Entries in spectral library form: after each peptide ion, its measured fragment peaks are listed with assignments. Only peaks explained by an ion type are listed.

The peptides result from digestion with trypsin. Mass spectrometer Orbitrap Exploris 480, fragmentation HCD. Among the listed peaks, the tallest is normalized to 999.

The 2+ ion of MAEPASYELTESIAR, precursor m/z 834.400
102.05 98 imm(E)
104.05 92 imm(M)
136.08 50 imm(Y)
141.10 145 int(PA-CO)
169.10 210 int(PA)
175.09 309 a2
175.12 85 y1
201.09 76 int(AE)
203.08 495 b2
227.10 29 int(EP)
238.12 31 int(PAS-H2O)
246.16 62 y2
256.13 121 int(PAS)
298.14 119 int(AEP)
304.13 36 a3
332.13 258 b3
419.19 31 int(PASY)
446.27 101 y4
500.22 52 b5
548.23 79 int(PASYE)
575.32 114 y5
587.25 37 b6
659.83 151 y12-H2O^2
661.32 47 int(PASYEL)
668.84 999 y12^2
676.36 303 y6
733.36 42 y13^2
789.45 315 y7
900.48 31 y8-H2O
918.49 428 y8
1081.55 367 y9
1150.58 31 y10-H2O
1168.58 546 y10
1239.62 240 y11
1318.66 30 y12-H2O
1336.67 910 y12
1465.72 65 y13
Probability correct: 0.99

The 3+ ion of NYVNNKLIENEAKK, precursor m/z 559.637
129.10 999 y1-H2O
130.09 150 y1-NH3
136.08 720 imm(Y)
147.11 396 y1
250.12 947 a2
278.11 247 b2
589.33 140 y5
642.35 147 y11-NH3^2
650.86 493 y11^2
691.89 110 y12-NH3^2
700.40 931 y12^2
718.37 334 y6
781.93 138 y13^2
831.46 300 y7
944.54 284 y8
Probability correct: 0.99